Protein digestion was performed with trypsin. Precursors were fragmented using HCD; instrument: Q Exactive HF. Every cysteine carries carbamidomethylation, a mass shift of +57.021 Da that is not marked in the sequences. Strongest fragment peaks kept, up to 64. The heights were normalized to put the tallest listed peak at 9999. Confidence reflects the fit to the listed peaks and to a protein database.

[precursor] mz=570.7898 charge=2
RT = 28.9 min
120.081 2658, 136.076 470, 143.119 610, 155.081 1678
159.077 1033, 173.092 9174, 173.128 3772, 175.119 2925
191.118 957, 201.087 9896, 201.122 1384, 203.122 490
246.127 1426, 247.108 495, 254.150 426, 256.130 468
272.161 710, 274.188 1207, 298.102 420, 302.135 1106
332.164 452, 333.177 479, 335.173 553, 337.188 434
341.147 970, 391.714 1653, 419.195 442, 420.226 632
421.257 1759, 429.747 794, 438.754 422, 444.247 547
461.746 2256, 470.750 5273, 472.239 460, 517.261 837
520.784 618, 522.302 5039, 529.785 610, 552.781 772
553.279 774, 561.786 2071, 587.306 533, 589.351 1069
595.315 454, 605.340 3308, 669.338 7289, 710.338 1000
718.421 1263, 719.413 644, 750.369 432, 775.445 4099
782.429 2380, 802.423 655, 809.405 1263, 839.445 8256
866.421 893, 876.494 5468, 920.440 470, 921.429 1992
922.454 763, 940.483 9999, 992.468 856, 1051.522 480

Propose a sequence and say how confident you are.
AETGLM(ox)TFVR (prob. 0.99)

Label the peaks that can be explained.
  120.081 immonium F
  159.077 int TG
  173.092 a2
  175.119 y1
  201.087 b2
  254.150 int TGL-H2O
  272.161 int TGL
  274.188 y2
  302.135 b3
  335.173 y5^2
  341.147 b4-H2O
  391.714 y6^2
  419.195 int TGLM(ox)
  420.226 y7^2
  421.257 y3
  438.754 y8-CH4SO^2
  444.247 a5
  461.746 y8-H2O^2
  470.750 y8^2
  472.239 b5
  522.302 y4
  561.786 prec-H2O^2
  605.340 y5-CH4SO
  669.338 y5
  718.421 y6-CH4SO
  775.445 y7-CH4SO
  782.429 y6
  839.445 y7
  876.494 y8-CH4SO
  940.483 y8
  1051.522 y9-H2O

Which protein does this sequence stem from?
Kynurenine 3-monooxygenase (LOC118284117, A0A8D3ARZ4), residues 144 to 153 (other genes whose proteins hold it: 2).

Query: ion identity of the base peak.
The annotation at m/z 940.483 is y8, which stands for the last 8 residues (TGLMTFVR), charge 1+.

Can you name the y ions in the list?
y1, y2, y3, y4, y5, y6, y7 and y8.

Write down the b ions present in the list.
b2, b3 and b5.